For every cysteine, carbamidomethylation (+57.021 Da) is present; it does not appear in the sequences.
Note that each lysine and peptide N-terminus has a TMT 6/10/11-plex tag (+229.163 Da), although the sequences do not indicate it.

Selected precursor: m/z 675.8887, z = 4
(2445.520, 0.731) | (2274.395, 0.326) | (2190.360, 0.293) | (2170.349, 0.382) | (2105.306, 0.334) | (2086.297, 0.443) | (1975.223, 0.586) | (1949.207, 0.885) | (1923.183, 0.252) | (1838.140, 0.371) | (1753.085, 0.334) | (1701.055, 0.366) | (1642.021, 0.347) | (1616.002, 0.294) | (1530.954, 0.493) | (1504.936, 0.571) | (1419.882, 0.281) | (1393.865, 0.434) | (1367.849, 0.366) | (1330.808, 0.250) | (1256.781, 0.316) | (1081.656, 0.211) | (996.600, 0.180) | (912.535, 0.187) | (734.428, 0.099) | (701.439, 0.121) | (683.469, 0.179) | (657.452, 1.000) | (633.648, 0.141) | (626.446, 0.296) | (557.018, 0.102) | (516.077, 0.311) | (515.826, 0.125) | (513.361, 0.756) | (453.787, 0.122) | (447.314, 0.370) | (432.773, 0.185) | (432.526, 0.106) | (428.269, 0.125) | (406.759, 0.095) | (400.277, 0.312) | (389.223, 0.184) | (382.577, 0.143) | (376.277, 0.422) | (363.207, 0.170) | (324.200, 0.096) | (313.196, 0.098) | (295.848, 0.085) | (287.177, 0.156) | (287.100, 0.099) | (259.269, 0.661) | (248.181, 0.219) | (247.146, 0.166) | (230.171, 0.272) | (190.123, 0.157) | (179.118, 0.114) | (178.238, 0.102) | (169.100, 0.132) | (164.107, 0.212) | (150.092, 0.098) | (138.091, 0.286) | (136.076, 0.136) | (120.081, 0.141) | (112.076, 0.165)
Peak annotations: 230.17: intact tag, 376.28: y1, 400.28: b2, 447.31: y2, 513.36: b3, 626.45: b4, 657.45: y4, 683.47: b5, 912.54: b8
Potential peptides:
1. VAILGGGDSAVDWALM(ox)LEPIAK [medium]
2. VAILGGGDSAVDW(ox)ALMLEPIAK [very low]
The fragments leave the site open.
Neutral mass: 2699.526 Da

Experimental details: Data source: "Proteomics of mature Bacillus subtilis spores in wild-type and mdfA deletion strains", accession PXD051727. Taxonomy: Bacillus subtilis PY79. Sample conditions: strain: PY79; material: mature spores; extract: high pH reversed-phase peptide fraction; fraction: 7. Protein digestion was performed with trypsin. The measurements were made on Orbitrap Fusion.